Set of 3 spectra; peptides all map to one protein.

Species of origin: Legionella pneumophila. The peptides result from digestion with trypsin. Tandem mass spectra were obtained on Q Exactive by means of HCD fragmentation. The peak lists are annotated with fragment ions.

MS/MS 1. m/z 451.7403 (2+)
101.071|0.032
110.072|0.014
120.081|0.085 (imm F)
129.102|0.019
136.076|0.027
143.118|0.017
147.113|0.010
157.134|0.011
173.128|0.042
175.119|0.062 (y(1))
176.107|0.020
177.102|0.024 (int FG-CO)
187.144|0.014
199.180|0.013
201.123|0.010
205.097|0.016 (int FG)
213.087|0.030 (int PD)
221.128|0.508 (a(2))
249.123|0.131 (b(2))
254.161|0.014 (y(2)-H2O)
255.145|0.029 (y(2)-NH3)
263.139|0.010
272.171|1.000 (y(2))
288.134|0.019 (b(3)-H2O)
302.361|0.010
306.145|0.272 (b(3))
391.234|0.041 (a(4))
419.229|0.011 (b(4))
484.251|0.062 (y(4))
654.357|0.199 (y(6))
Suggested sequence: TFGLPDPR
Posterior probability: 99%

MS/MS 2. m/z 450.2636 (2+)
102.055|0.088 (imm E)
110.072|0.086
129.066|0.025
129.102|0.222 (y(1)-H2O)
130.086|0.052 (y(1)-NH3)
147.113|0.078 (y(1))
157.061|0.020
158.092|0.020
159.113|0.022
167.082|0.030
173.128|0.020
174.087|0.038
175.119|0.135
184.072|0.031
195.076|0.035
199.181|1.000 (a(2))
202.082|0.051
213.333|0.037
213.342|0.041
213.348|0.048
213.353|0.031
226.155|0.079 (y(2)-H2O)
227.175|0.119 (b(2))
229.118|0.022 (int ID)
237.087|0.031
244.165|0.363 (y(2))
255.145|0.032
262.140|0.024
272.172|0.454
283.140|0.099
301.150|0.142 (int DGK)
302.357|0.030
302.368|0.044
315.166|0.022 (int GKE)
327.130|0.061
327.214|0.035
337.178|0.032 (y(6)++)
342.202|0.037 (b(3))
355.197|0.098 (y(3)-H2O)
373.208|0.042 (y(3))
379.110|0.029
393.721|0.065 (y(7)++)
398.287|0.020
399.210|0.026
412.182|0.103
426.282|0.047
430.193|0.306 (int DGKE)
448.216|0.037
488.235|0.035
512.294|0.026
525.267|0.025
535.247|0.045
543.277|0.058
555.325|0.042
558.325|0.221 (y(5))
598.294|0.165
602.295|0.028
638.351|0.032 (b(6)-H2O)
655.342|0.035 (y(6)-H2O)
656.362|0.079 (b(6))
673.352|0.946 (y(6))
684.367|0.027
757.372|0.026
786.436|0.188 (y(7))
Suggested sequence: LIDGKEPK
Posterior probability: 99%
Likely also present: RAVVEEESSADR (3+, m/z 449.89): 175.119 [y(1)]; 327.214 [b(3)]; 426.282 [b(4)]; 448.216 [y(4)]; 535.247 [y(5)]; 555.325 [b(5)]; 684.367 [b(6)]

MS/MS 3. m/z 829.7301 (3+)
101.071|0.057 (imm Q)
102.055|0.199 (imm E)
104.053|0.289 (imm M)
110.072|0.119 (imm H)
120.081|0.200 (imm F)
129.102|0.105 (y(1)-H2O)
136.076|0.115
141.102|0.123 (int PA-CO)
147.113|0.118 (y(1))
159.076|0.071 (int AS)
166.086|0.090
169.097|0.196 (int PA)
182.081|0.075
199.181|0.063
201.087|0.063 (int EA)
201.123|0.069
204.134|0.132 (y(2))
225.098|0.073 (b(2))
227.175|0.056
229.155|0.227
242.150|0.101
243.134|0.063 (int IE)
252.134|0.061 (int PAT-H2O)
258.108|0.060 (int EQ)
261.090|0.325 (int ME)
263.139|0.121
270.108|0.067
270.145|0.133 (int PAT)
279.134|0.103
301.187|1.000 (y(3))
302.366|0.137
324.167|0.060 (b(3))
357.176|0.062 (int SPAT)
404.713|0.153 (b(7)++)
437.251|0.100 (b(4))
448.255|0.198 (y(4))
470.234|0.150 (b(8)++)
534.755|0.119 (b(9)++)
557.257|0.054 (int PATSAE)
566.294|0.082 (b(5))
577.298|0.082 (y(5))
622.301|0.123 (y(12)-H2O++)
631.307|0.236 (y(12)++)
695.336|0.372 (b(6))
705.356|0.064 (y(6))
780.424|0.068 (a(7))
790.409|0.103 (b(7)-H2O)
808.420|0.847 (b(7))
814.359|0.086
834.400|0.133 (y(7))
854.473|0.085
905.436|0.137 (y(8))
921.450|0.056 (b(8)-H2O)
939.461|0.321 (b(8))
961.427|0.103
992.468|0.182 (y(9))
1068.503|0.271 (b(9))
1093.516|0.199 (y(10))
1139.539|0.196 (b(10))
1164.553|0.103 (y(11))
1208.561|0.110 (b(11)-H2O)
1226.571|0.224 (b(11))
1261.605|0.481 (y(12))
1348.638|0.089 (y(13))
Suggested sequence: HSVIEEIMEASPATSAEQEFPGK
Posterior probability: 99%

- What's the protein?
  Glycerol-3-phosphate acyltransferase (plsY, Q5ZT09).

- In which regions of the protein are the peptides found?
  TFGLPDPR (26-33), LIDGKEPK (185-192), HSVIEEIMEASPATSAEQEFPGK (197-219).

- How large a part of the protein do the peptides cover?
  39 out of 277 residues (14%).